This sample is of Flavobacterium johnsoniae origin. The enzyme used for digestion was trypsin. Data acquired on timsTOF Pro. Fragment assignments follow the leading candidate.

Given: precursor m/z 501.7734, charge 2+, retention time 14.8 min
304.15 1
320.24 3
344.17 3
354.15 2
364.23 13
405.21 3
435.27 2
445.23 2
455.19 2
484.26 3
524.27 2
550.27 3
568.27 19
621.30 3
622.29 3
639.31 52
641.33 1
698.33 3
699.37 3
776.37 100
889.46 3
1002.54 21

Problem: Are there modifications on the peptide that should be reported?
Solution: No, none to report.

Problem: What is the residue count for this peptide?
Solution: Number of residues: 8.

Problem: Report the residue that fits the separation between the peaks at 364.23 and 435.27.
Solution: Gap of 71.04 observed, consistent with residue mass 71.04 for alanine (A).

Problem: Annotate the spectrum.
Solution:
| m/z | ion |
|---|---|
| 405.21 | y3 |
| 568.27 | y4 |
| 639.31 | y5 |
| 776.37 | y6 |
| 445.23 | y7^2+ |
| 364.23 | b3 |
| 435.27 | b4 |
| 621.30 | y5-H2O |
| 1002.54 | prec |

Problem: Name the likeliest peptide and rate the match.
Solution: LLHAYTER (confidence 99%)

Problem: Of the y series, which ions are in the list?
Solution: y3, y4, y5, y6 and y7.

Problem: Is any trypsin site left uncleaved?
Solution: No site was missed.